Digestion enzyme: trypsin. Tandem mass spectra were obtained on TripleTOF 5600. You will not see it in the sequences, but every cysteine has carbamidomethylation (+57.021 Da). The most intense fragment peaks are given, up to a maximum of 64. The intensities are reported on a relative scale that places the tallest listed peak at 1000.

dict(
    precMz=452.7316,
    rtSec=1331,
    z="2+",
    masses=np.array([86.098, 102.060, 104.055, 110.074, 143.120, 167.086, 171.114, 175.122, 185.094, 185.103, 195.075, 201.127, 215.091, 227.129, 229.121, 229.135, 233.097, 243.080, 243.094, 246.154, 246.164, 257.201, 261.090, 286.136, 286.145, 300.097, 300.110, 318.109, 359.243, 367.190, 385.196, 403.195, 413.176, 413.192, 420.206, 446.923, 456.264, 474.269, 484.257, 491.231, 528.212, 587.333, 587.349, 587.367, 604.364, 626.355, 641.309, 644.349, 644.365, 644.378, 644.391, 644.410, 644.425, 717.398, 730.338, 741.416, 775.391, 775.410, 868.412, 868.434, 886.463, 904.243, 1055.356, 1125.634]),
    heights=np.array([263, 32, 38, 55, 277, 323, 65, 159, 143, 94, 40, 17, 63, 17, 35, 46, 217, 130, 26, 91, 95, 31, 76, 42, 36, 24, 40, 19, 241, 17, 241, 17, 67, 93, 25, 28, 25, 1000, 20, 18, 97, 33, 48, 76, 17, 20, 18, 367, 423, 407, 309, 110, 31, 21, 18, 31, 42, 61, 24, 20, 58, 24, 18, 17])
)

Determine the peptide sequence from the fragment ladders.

The neutral mass of the precursor (m/z 452.7316, 2+) is 903.449 Da.

The y ladder begins at 19.018 (water plus a proton) and is read from the C-terminus:
y1 175.122: +156.104 = R
y2 246.154: +71.032 = A
y3 359.243: +113.089 = L/I
y4 474.269: +115.026 = D
y5 587.349: +113.080 = L/I
y6 644.378: +57.029 = G
y7 775.410: +131.032 = M
Last y ion to MH+: 129.05 = E

Start at 1.007 (a proton) and follow the b series from the N-terminus:
b2 261.090: +260.083 = a gap, perhaps E + M
b3 318.109: +57.019 = G
b? 730.338: +412.229 = a stretch of undetermined residues
(MH+ - H2O) less the final b ion: 156.11 = R

The sequence assigned to this spectrum is EMGIDLAR, and its computed mass is 903.448 Da. Telling L from I takes more than these masses.

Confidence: confident
Peaks accounted for: 175.122 (y1), 246.154 (y2), 359.243 (y3), 474.269 (y4), 587.349 (y5), 644.378 (y6), 775.410 (y7), 261.090 (b2), 318.109 (b3), 730.338 (b7), 456.264 (y4-H2O), 229.121 (y4-NH3++), 626.355 (y6-H2O), 243.080 (b2-H2O), 300.097 (b3-H2O), 413.192 (b4-H2O), 528.212 (b5-H2O), 641.309 (b6-H2O), 233.097 (a2), 171.114 (internal GI), 86.098 (imm L/I), 104.055 (imm M)